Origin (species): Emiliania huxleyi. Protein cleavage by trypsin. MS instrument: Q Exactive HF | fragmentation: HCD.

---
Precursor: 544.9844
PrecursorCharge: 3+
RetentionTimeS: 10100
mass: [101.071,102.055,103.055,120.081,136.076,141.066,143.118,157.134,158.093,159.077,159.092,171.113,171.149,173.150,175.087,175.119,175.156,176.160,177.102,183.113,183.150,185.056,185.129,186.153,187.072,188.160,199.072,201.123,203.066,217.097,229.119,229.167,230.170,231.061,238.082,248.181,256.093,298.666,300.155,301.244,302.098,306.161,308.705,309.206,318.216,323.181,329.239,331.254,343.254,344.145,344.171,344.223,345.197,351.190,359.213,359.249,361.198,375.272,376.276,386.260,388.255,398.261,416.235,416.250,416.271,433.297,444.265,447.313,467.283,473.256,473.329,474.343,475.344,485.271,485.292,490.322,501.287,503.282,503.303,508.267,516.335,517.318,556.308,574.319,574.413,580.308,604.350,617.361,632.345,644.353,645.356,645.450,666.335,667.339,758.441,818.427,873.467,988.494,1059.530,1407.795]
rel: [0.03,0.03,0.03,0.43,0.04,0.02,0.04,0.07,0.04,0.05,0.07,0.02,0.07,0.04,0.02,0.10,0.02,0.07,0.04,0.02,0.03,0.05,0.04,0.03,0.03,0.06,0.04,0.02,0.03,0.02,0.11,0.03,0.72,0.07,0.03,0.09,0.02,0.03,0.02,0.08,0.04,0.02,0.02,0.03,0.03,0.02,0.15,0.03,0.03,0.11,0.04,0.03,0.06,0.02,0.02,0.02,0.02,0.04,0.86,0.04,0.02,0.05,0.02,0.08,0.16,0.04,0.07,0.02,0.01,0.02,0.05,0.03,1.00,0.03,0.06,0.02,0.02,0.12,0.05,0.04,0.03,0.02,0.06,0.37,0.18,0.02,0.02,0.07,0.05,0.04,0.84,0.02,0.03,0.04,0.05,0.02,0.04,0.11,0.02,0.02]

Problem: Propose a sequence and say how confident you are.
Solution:
#1 (tmt)-WSAAIDDAVVK(tmt) [very high]

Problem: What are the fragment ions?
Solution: int. SA-H2O = 141.066, int. AV-CO = 143.118, int. AI-CO = 157.134, int. SA = 159.077, imm(W) = 159.092, int. AV = 171.113, int. AI = 185.129, int. DA = 187.072, int. ID-CO = 201.123, int. DD-CO = 203.066, int. ID = 229.119, intact tag = 230.170, int. DD = 231.061, int. AID = 300.155, int. DDA = 302.098, int. IDD = 344.145, y1-NH3 = 359.249, y1 = 376.276, a1 = 388.255, b1 = 416.250, y2 = 475.344, b2-H2O = 485.271, b2 = 503.282, b3-H2O = 556.308, b3 = 574.319, y3 = 574.413, a4 = 617.361, b4 = 645.356, y4 = 645.450, b5 = 758.441, b6 = 873.467, b7 = 988.494, b8 = 1059.530
Probably co-isolated: (tmt)-VSSEQGFSAFWR/3 at m/z 543.95, with y1 = 175.119, y2 = 361.198, b2 = 416.271, b3 = 503.303, y3 = 508.267, b4 = 632.345, y5 = 666.335